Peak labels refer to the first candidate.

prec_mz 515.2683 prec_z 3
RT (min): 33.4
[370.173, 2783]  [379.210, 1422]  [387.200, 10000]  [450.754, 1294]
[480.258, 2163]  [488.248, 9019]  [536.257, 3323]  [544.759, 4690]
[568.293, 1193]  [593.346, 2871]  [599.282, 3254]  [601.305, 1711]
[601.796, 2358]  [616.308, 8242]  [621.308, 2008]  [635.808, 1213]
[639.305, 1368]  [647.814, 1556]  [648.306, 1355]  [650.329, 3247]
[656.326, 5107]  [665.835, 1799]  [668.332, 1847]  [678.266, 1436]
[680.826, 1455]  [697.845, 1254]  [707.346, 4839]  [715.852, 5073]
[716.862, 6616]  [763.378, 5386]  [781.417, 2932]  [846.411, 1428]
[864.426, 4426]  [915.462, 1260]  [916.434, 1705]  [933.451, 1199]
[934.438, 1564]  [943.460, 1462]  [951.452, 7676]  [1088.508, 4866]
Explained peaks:
| m/z | ion |
|---|---|
| 387.200 | y3 +PDR |
| 488.248 | y4 +T |
| 616.308 | y5 +Q |
| 763.378 | y6 +F |
| 864.426 | y7 +T |
| 951.452 | y8 +S |
| 1088.508 | y9 +H |
| 544.759 | y9²⁺ |
| 601.305 | y10²⁺ +L |
| 715.852 | y12²⁺ +TQ |
| 593.346 | b5 |
| 781.417 | b7 +ST |
| 370.173 | y3-NH3 |
| 599.282 | y5-NH3 |
| 846.411 | y7-H2O |
| 933.451 | y8-H2O |
| 934.438 | y8-NH3 |
| 656.326 | y11-H2O²⁺ |
| 707.346 | y12-NH3²⁺ |
| 379.210 | QLH internal |
| 480.258 | TQLH internal |
Interpretation: LTQLHSTFQTPDR
Est. probability: 99%
Could also be: n/a
Modifications: none
Protein: Protein kinase C gamma type (PRKCG, P05129)
Residues: 417-429
Species: Homo sapiens
Neutral mass: 1542.783 Da
Cleavage: one end was not made by the enzyme
Order not shown by the fragments: T2-Q3, P11-R13

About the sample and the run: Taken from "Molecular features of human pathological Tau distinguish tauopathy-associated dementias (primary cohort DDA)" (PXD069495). Origin (species): Homo sapiens. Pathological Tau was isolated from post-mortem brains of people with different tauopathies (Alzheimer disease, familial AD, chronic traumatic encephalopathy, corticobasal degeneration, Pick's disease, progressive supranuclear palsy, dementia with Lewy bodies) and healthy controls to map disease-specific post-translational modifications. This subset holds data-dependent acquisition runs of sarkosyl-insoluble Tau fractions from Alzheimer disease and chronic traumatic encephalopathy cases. Recorded for this sample: material: cerebral cortex; clinical group: chronic traumatic encephalopathy; extract: sarkosyl-insoluble fraction. The digestion used trypsin. Measured on timsTOF Pro.